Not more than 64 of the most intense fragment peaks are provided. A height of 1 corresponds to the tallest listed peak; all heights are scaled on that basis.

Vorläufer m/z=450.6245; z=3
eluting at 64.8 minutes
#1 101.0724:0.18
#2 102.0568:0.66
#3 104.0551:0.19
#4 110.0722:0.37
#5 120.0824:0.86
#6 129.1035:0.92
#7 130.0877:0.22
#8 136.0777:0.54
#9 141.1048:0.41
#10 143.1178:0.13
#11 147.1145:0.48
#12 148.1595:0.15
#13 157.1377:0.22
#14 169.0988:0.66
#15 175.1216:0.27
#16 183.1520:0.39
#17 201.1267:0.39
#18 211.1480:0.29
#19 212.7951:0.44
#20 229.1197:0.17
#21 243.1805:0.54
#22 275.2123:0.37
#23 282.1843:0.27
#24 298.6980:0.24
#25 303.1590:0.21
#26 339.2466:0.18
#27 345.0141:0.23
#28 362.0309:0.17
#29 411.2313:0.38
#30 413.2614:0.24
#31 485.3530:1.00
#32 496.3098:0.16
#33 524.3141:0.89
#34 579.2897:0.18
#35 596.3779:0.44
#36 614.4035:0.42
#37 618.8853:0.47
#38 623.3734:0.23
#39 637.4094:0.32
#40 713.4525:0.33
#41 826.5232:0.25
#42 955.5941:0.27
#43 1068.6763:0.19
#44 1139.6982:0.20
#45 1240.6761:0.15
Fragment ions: 147.1145 y1, 275.2123 y2, 485.3530 y4, 243.1805 y4 2+, 614.4035 y5, 713.4525 y6, 826.5232 y7, 955.5941 y8, 1068.6763 y9, 1139.6982 y10, 618.8853 y11 2+, 211.1480 b2, 282.1843 b3, 524.3141 b5, 637.4094 b6, 129.1035 y1-H2O, 130.0877 y1-NH3, 596.3779 y5-H2O, 298.6980 y5-H2O 2+, 183.1520 a2, 141.1048 internal PA-CO, 169.0988 internal PA, 201.1267 internal VE-CO, 229.1197 internal VE, 411.2313 internal PALE, 102.0568 imm. E
Best candidate: IPALELVEPIKK (secure, 99%)
PTMs: none | Formula: C64H112N14O17 | Theoretical neutral mass: 1348.8330 Da | Error: +13.8 ppm | Explained intensity: 69% | Bond coverage: 10 of 11 | From protein: Prosaposin (PSAP, P07602) | Position in protein: 293-304 | Specificity: one end was not made by the enzyme

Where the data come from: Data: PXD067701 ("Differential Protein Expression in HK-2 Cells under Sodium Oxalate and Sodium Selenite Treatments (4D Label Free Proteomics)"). The sample is from Homo sapiens. Conditions of this sample: strain: HK-2; material: cells. Digestion enzyme: trypsin. Fragment spectra were generated by HCD and measured on Q Exactive.